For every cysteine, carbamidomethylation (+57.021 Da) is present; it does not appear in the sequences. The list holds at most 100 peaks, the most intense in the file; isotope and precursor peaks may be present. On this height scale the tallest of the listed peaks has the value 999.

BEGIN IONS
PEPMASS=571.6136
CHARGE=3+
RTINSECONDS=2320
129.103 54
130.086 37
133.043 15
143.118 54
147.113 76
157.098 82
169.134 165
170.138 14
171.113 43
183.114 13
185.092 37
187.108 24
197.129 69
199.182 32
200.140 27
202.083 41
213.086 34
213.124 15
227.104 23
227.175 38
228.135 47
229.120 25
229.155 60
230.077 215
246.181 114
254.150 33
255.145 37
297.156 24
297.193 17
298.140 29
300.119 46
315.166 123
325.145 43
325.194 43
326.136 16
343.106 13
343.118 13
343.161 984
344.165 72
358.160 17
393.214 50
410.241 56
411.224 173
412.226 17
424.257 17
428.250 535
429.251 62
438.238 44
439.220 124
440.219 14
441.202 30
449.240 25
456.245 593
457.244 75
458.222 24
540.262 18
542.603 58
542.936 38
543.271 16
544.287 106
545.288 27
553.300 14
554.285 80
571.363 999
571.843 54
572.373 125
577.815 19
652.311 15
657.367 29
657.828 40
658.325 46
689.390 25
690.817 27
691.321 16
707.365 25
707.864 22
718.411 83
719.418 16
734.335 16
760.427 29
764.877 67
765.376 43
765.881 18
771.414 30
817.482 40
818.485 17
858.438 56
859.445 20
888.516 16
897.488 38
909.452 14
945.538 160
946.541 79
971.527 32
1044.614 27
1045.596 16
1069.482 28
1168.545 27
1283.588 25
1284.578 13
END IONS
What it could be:
  SPDVCSGIHATNIDVK	90%
PTMs: only the fixed ones
Elemental formula: C71H117N21O26S
Backbone bonds with an ion: 10 of 15
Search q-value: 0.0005
Species: Aspergillus oryzae
Termini: one end was not made by the enzyme
Fragment ions: [(129.103, "y1-H2O"), (130.086, "y1-NH3"), (133.043, "Imm-C(cam)"), (147.113, "y1"), (157.098, "a2"), (185.092, "b2"), (229.155, "y2-NH3"), (246.181, "y2"), (300.119, "b3"), (449.240, "y8++"), (542.603, "y15+++"), (542.936, "y15+++ isotope"), (543.271, "y15+++ 2nd isotope"), (577.815, "y11++"), (657.828, "y12++"), (658.325, "y12++ isotope"), (689.390, "y6"), (707.365, "y13++"), (707.864, "y13++ isotope"), (734.335, "b14++"), (760.427, "y7"), (764.877, "y14++"), (765.376, "y14++ isotope"), (765.881, "y14++ 2nd isotope"), (897.488, "y8")]

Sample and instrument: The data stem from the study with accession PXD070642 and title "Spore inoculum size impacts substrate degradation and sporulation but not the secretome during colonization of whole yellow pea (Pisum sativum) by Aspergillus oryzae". Species in the dataset: Lathyrus oleraceus and Aspergillus oryzae RIB40. The protease here was trypsin. The spectra were recorded on Orbitrap Exploris 480.